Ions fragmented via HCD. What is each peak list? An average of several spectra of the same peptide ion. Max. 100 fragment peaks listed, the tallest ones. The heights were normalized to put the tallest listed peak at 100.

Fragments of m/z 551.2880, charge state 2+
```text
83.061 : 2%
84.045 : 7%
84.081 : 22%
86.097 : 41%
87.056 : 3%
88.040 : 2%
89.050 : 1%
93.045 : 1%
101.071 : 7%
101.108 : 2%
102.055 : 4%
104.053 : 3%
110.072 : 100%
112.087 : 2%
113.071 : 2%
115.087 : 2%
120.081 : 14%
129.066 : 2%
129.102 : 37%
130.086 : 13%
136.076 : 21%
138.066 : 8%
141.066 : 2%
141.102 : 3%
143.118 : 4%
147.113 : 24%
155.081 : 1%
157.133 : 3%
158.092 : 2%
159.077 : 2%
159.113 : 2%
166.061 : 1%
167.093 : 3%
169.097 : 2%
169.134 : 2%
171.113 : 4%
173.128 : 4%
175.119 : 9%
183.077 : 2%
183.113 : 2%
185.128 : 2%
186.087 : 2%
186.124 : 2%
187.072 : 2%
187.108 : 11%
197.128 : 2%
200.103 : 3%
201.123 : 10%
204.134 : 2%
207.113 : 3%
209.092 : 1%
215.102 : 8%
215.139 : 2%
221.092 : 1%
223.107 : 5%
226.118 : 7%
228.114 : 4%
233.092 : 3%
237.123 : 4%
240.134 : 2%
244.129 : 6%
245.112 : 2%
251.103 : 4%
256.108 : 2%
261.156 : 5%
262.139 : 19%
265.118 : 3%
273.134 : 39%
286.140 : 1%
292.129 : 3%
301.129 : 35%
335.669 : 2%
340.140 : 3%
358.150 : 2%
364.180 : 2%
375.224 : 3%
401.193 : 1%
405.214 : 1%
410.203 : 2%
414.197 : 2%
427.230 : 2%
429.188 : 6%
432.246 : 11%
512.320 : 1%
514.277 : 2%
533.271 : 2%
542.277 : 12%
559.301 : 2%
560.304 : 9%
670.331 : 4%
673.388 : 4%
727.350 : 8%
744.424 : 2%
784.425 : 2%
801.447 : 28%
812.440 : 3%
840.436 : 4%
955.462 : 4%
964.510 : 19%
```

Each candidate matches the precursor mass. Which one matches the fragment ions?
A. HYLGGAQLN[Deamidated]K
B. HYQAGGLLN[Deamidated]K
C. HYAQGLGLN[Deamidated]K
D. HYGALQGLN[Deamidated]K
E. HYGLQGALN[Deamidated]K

The answer is D, HYGALQGLN[Deamidated]K. Matched fragment ions of the b and y series: 10 for A, 12 for B, 13 for C, 19 for D and 12 for E.

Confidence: firm, 99%
Peak labels:
147.113: y1
262.139: y2
375.224: y3
432.246: y4
560.304: y5
673.388: y6
744.424: y7
801.447: y8
964.510: y9
301.129: b2
358.150: b3
429.188: b4
542.277: b5
670.331: b6
335.669: b6^2
727.350: b7
364.180: b7^2
840.436: b8
955.462: b9
129.102: y1-H2O
130.086: y1-NH3
244.129: y2-H2O
245.112: y2-NH3
784.425: y8-NH3
340.140: b3-H2O
273.134: a2
401.193: a4
514.277: a5
812.440: a8
129.066: internal GA
143.118: internal GL-CO
157.133: internal AL-CO
158.092: internal QG-CO
171.113: internal GL
185.128: internal AL
186.087: internal QG
221.092: internal YG
286.140: internal GLN[Deamidated]
292.129: internal YGA
405.214: internal YGAL
414.197: internal QGLN[Deamidated]
84.045: imm. Q-NH3
84.081: imm. K-NH3
86.097: imm. L/I
101.071: imm. Q
101.108: imm. K
110.072: imm. H
136.076: imm. Y